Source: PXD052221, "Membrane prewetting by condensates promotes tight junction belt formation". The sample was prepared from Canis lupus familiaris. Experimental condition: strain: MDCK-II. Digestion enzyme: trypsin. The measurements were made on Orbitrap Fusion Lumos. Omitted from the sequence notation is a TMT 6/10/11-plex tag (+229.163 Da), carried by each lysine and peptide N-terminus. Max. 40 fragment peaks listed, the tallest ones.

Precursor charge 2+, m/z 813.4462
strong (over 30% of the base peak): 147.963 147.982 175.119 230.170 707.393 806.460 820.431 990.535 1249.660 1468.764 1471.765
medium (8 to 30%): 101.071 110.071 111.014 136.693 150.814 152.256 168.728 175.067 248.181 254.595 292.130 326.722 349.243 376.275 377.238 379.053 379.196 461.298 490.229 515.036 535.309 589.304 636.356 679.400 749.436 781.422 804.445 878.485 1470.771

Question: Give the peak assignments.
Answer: 175.119 y1 +R; 820.431 y7; 990.535 y9 +AV; 1249.660 y12 +GTT; 377.238 b1 +F; 535.309 b3 +GT; 636.356 b4 +T; 707.393 b5 +A; 806.460 b6 +V; 349.243 a1; 679.400 a5; 804.445 precursor-H2O²⁺; 490.229 int PTYQ; 101.071 imm. Q; 230.170 cleaved tag

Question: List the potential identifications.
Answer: FGTTAVPTYQVGR
Reliability: 0.99